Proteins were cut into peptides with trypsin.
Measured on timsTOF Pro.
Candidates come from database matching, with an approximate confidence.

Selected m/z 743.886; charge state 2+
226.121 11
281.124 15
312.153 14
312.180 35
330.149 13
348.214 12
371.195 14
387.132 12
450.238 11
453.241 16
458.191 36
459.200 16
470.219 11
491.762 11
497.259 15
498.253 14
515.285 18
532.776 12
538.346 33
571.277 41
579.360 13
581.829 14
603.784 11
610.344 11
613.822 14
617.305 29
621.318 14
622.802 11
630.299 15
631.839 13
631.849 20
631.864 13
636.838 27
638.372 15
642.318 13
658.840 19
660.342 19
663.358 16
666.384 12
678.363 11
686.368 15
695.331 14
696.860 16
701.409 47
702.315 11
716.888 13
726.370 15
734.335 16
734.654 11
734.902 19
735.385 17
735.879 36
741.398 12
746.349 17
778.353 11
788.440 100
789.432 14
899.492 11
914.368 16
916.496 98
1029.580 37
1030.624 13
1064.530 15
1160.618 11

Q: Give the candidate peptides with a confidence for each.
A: DVNELQSYLIHR
Assignment confidence: confident

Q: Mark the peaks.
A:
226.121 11 none
281.124 15 none
312.153 14 none
312.180 35 y2
330.149 13 none
348.214 12 none
371.195 14 int ELQ
387.132 12 none
450.238 11 y7-NH3²⁺
453.241 16 none
458.191 36 b4
459.200 16 none
470.219 11 none
491.762 11 none
497.259 15 none
498.253 14 none
515.285 18 none
532.776 12 none
538.346 33 y4
571.277 41 b5
579.360 13 none
581.829 14 none
603.784 11 none
610.344 11 none
613.822 14 none
617.305 29 none
621.318 14 none
622.802 11 none
630.299 15 none
631.839 13 none
631.849 20 none
631.864 13 none
636.838 27 y10²⁺
638.372 15 none
642.318 13 none
658.840 19 none
660.342 19 none
663.358 16 none
666.384 12 none
678.363 11 none
686.368 15 y11²⁺
695.331 14 none
696.860 16 none
701.409 47 y5
702.315 11 none
716.888 13 none
726.370 15 none
734.335 16 none
734.654 11 none
734.902 19 none
735.385 17 parent-NH3²⁺
735.879 36 none
741.398 12 none
746.349 17 none
778.353 11 none
788.440 100 y6
789.432 14 none
899.492 11 none
914.368 16 none
916.496 98 y7
1029.580 37 y8
1030.624 13 none
1064.530 15 none
1160.618 11 none

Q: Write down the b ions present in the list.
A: b4 and b5.

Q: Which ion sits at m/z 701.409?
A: What appears at m/z 701.409 is y5, namely the last 5 residues (YLIHR), charge 1+.